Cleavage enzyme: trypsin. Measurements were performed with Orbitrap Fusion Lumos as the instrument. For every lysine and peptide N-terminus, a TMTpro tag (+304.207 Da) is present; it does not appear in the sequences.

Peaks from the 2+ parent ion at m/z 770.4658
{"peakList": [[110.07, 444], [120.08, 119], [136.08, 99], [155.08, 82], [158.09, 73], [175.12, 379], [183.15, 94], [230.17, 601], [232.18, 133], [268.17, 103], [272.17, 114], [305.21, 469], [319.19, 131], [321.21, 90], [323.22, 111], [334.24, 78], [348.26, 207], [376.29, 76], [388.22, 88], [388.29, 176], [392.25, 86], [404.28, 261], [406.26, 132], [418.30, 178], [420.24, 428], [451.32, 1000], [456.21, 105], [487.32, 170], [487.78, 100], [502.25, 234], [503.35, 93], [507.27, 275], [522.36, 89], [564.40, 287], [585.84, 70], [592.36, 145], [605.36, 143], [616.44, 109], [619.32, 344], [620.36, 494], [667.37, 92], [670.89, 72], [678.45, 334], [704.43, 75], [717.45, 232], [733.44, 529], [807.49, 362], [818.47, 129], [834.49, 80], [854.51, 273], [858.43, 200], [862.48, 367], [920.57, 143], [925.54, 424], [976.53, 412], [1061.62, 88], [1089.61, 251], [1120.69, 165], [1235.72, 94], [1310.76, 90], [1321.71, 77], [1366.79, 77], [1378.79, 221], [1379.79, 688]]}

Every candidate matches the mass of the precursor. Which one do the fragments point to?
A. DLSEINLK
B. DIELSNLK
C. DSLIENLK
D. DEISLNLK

DSLIENLK, option C. How many b and y ions does each candidate match? 10 for A, 8 for B, 13 for C and 8 for D.

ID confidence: 99%
Labelled peaks:
451.32  y1
564.40  y2
678.45  y3
807.49  y4
920.57  y5
1120.69  y7
420.24  b1
507.27  b2
620.36  b3
733.44  b4
862.48  b5
976.53  b6
1089.61  b7
392.25  a1
592.36  a3
834.49  a5
1061.62  a7
305.21  tag ion